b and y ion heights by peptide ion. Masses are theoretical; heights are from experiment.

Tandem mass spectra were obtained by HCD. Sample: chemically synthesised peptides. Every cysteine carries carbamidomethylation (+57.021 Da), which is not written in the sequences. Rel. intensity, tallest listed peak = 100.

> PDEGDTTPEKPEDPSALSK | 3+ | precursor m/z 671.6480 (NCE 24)
147.113 11 y_1
213.087 77 b_2
234.145 23 y_2
342.130 47 b_3
347.229 6 y_3
399.151 10 b_4
418.266 1 y_4
472.240 68 y_9 2+
514.178 49 b_5
535.735 2 b_10 2+
536.288 18 y_10 2+
584.262 5 b_11 2+
600.809 2 y_11 2+
602.351 100 y_6
615.226 10 b_6
648.783 4 b_12 2+
649.335 85 y_12 2+
699.859 20 y_13 2+
706.297 95 b_13 2+
716.273 35 b_7
750.383 54 y_14 2+
807.896 12 y_15 2+
833.858 6 b_16 2+
836.407 54 y_16 2+
846.420 4 y_8
890.400 6 b_17 2+
900.929 87 y_17 2+
933.916 3 b_18 2+
942.369 23 b_9
943.473 68 y_9
958.442 73 y_18 2+
1070.464 14 b_10
1297.663 5 y_12

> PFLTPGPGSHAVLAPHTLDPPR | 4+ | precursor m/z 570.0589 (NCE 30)
175.119 9 y_1
245.128 41 b_2
358.213 15 b_3
369.224 100 y_3
418.225 2 y_7 2+
459.260 9 b_4
466.751 8 y_8 2+
475.265 3 y_13 3+
484.251 7 y_4
496.253 2 b_10 2+
502.270 2 y_9 2+
504.276 1 y_14 3+
527.284 4 b_16 3+
531.772 2 b_11 2+
555.634 9 y_16 3+
558.812 3 y_10 2+
574.641 7 y_17 3+
581.306 2 b_12 2+
597.336 6 y_5
606.992 56 y_18 3+
608.346 4 y_11 2+
613.334 2 b_6
637.004 6 b_19 3+
640.674 16 y_19 3+
669.355 2 b_20 3+
673.367 7 b_14 2+
678.369 4 y_20 3+
698.383 10 y_6
710.387 2 b_7
712.394 3 y_13 2+
721.893 3 b_15 2+
727.392 7 y_21 3+
767.409 4 b_8
790.423 3 b_16 2+
832.947 4 y_16 2+
861.458 3 y_17 2+
909.984 12 y_18 2+
932.495 4 y_8

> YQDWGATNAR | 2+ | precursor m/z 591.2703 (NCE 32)
175.119 11 y_1
246.156 3 y_2
292.129 29 b_2
360.199 4 y_3
407.156 23 b_3
461.247 11 y_4
532.284 12 y_5
589.305 60 y_6
593.235 1 b_4
775.385 58 y_7
890.411 100 y_8
936.385 5 b_8
1018.470 5 y_9

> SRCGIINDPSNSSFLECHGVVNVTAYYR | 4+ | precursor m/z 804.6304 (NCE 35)
175.119 60 y_1
244.140 13 b_2
338.182 10 y_2
458.719 9 b_8 2+
461.193 18 b_4
501.246 24 y_3
572.283 21 y_4
574.277 83 b_5
639.833 14 y_11 2+
673.330 50 y_5
687.361 43 b_6
719.848 8 y_12 2+
772.399 22 y_6
784.370 18 y_13 2+
801.404 37 b_7
840.912 10 y_14 2+
886.442 42 y_7
914.446 18 y_15 2+
916.431 100 b_8
957.962 11 y_16 2+
985.510 49 y_8
1001.478 7 y_17 2+
1084.579 24 y_9
1102.016 11 y_19 2+
1141.600 68 y_10
1278.659 27 y_11
1438.690 15 y_12
1439.666 18 b_26 2+
1567.732 14 y_13

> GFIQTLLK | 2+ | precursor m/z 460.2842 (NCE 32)
147.113 33 y_1
205.097 38 b_2
260.197 29 y_2
318.181 8 b_3
358.239 11 y_6 2+
373.281 17 y_3
474.329 52 y_4
602.387 80 y_5
715.471 100 y_6

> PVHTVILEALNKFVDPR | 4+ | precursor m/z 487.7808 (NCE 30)
175.119 6 y_1
267.655 4 b_5 2+
272.172 100 y_2
324.197 3 b_6 2+
334.187 4 b_3
380.739 2 b_7 2+
435.235 5 b_4
534.303 13 b_5
594.822 4 y_10 2+
647.388 13 b_6
651.364 3 y_11 2+
760.472 3 b_7

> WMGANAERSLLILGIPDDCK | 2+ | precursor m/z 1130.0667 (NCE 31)
307.143 31 y_2
422.170 11 y_3
634.250 100 y_5
756.903 7 b_14 2+
804.356 20 y_7
917.440 20 y_8
1037.027 26 y_19 2+
1229.609 8 b_11
1342.694 13 b_12
1455.778 13 b_13
1512.799 13 b_14
1625.883 40 b_15
1952.990 8 b_18

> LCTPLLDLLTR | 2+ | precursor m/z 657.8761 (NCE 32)
175.119 7 y_1
274.122 30 b_2
276.167 3 y_2
375.170 9 b_3
389.251 4 y_3
470.795 21 y_8 2+
502.335 14 y_4
521.319 8 y_9 2+
617.362 16 y_5
730.446 25 y_6
843.530 12 y_7
940.583 100 y_8
1041.630 46 y_9
1201.661 3 y_10

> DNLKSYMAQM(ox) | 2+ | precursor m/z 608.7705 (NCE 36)
166.053 100 y_1
230.077 41 b_2
294.112 14 y_2
343.161 11 b_3
365.149 7 y_3
426.700 1 b_7 2+
471.256 3 b_4
496.189 2 y_4
558.288 6 b_5
721.352 9 b_6
852.392 6 b_7
874.380 3 y_7
923.429 4 b_8
987.464 2 y_8
1051.488 1 b_9

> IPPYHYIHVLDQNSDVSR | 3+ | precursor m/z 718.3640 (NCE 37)
175.119 59 y_1
211.144 24 b_2
361.219 58 y_3
677.321 21 y_6
771.382 62 b_6
805.380 82 y_7
841.916 43 y_14 2+
920.407 79 y_8
1033.491 100 y_9
1132.559 66 y_10
1269.618 50 y_11
1382.702 57 y_12

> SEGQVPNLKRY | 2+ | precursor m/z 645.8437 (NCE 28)
182.081 82 y_1
217.082 27 b_2
338.182 6 y_2
395.732 9 y_6 2+
402.162 19 b_4
501.230 13 b_5
537.806 27 y_9 2+
602.328 7 y_10 2+
790.457 100 y_6
889.525 15 y_7
1074.605 11 y_9

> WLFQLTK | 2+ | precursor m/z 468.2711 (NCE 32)
147.113 42 y_1
248.160 34 y_2
361.245 16 y_3
489.303 14 y_4
636.372 100 y_5
749.456 84 y_6

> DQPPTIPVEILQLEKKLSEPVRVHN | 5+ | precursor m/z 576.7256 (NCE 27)
133.061 66 y_1
244.093 83 b_2
361.209 9 y_6 2+
516.967 5 y_13 3+
539.246 9 b_5
559.653 6 y_14 3+
597.348 26 y_15 3+
635.042 30 y_16 3+
652.330 21 b_6
678.057 64 y_17 3+
711.079 22 y_18 3+
718.404 8 y_12 2+
721.410 15 y_6
743.430 100 y_19 3+
774.946 12 y_13 2+
838.976 13 y_14 2+
847.158 11 y_22 3+
895.518 9 y_15 2+